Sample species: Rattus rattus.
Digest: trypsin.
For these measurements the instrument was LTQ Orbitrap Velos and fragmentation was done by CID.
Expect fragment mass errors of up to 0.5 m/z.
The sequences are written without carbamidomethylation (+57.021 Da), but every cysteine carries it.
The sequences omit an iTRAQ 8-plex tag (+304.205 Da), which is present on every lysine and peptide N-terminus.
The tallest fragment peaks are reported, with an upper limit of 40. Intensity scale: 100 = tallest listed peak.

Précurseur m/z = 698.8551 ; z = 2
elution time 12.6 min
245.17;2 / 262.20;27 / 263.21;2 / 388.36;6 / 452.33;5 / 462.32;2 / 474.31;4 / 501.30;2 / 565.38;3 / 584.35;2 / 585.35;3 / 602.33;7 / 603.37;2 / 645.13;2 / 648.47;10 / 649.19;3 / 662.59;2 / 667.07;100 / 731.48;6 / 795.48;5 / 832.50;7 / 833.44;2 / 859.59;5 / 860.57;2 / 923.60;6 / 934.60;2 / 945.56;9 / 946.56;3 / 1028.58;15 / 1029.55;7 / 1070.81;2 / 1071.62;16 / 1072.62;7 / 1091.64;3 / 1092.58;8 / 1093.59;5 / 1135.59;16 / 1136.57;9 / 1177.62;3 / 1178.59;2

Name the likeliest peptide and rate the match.
M(ox)ITEQPDSR
Conf.: 99%
Other possibilities: none in contention

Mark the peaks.
y2-NH3: 245.17
y2: 262.20
b1: 452.33
y4: 474.31
b2: 565.38
y5-H2O: 584.35
y5-NH3: 585.35
y5: 602.33
y5 iso1: 603.37
b3-H2O: 648.47
y6: 731.48
b4: 795.48
y7: 832.50
y7 iso1: 833.44
b5: 923.60
y8: 945.56
y8 iso1: 946.56
b7: 1135.59
b7 iso1: 1136.57

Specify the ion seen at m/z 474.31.
The peak at m/z 474.31 belongs to y4, i.e. the last 4 residues (PDSR), charge 1+.

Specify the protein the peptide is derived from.
Nucleolysin TIAR (Tial1, A0A9K3Y710, Rattus norvegicus), residues 40 to 48.

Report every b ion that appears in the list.
b1, b2, b4, b5 and b7.